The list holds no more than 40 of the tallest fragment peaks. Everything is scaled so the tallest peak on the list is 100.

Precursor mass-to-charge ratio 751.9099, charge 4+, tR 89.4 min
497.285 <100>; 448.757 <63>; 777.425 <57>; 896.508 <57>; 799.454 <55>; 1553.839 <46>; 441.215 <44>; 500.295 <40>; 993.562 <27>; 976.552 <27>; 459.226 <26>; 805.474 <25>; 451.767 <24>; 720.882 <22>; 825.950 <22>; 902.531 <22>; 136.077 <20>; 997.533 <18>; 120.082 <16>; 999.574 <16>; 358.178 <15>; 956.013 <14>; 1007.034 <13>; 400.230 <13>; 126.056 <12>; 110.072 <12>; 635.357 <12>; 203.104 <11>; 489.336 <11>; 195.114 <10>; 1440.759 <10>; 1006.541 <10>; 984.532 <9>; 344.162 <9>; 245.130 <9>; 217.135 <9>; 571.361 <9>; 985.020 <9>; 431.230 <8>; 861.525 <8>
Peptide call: VLGDHLLLDPTHELPPYTPPPMLSPVR
Assignment confidence: probable, 90%
Error: +7.1 ppm
Backbone bonds with an ion: 11 of 26
Assignments: 571.361 y5+, 799.454 y7+, 400.230 y7++, 896.508 y8+, 448.757 y8++, 993.562 y9+, 497.285 y9++, 635.357 b6+, 861.525 b8+, 976.552 b9+, 1440.759 b13+, 720.882 b13++, 1553.839 b14+, 777.425 b14++, 825.950 b15++, 956.013 b17++, 1006.541 b18++, 997.533 b18-H2O++, 195.114 int. PP, 358.178 int. PPY, 459.226 int. PPYT, 110.072 imm(H), 136.077 imm(Y)

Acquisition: Species sampled: Homo sapiens. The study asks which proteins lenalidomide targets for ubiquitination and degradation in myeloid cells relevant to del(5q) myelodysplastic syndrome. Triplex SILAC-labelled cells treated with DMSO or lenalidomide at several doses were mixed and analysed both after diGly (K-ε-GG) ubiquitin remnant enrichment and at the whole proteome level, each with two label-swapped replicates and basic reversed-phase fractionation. Sample details: extract: whole proteome; method: triplex SILAC (light/medium/heavy), basic reversed-phase fractionation, Q Exactive; silac mix: light DMSO, medium lenalidomide 1 uM, heavy lenalidomide 10 uM; fraction: 23. The proteins had been digested by trypsin. Which fragmentation method? HCD.